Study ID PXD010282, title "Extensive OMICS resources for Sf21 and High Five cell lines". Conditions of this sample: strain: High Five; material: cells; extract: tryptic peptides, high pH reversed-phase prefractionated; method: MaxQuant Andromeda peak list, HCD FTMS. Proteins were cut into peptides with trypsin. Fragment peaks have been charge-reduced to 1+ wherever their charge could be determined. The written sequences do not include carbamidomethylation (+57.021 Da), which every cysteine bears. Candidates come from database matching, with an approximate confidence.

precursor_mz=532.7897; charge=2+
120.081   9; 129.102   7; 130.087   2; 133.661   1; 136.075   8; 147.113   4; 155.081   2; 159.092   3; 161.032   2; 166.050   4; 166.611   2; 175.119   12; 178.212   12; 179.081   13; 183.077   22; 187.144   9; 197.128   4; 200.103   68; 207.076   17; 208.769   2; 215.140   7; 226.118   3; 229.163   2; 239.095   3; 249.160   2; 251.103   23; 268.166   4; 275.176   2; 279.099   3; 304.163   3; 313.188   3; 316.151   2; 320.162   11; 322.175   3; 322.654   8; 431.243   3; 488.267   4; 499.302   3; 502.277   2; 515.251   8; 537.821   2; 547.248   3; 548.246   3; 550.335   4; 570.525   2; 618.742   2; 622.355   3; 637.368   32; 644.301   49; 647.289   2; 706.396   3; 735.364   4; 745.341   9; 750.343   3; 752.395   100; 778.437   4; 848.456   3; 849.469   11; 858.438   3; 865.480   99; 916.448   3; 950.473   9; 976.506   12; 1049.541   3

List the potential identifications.
AQIN(deam)SLYVR, probability 0.99

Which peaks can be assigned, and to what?
Y immonium at 136.075 | y1 at 175.119 | b2-NH3 at 183.077 | b2 at 200.103 | b3 at 313.188 | IN(deam)S internal at 316.151 | y8-H2O²⁺ at 488.267 | b5 at 515.251 | y4 at 550.335 | y5 at 637.368 | y6-NH3 at 735.364 | y6 at 752.395 | y7-NH3 at 848.456 | y7 at 865.480 | y8-NH3 at 976.506

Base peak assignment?
Assignment for m/z 752.395: y6, i.e. the last 6 residues (NSLYVR), charge 1+.

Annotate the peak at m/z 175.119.
Peak at m/z 175.119, assigned y1: the last residue (R), charge 1+.

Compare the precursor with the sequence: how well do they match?
The calculated value is m/z 532.7904, and the resulting error is -1.3 ppm.